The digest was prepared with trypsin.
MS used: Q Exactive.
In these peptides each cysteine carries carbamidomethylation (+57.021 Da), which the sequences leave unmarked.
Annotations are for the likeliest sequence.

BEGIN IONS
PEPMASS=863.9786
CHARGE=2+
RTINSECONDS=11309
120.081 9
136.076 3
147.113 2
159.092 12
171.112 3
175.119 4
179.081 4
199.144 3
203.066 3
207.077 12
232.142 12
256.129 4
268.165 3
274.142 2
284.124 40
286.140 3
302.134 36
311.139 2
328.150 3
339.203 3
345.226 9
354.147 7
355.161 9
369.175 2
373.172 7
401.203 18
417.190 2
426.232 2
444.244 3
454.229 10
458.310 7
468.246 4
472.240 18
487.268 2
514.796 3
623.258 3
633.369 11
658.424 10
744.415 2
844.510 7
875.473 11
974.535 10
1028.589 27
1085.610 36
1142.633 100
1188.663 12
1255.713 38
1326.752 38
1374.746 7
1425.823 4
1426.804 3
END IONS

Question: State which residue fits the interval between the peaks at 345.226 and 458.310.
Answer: For a gap of 113.084, the match is leucine or isoleucine (L/I), with residue mass 113.084.

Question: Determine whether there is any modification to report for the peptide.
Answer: Negative.

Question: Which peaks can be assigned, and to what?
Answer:
y1 +R	175.119
y2 +G	232.142
y3 +L	345.226
y4 +L	458.310
y6 +TV	658.424
y7 +W	844.510
y9 +PS	1028.589
y9^2+	514.796
y10 +G	1085.610
y11 +G	1142.633
y12 +L	1255.713
y13 +A	1326.752
y14 +V	1425.823
b2 +DS	203.066
b3 +V	302.134
b4 +V	401.203
b5 +A	472.240
b3-H2O	284.124
b5-H2O	454.229
a3	274.142
a5	444.244
internal VA	171.112
internal VV	199.144
Imm-W	159.092

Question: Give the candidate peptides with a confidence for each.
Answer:
1. DSVVALGGPSWTVLLGR (firm, 99%)

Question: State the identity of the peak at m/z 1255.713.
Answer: The ion observed at m/z 1255.713 is y12. It represents the last 12 residues (LGGPSWTVLLGR), charge 1+.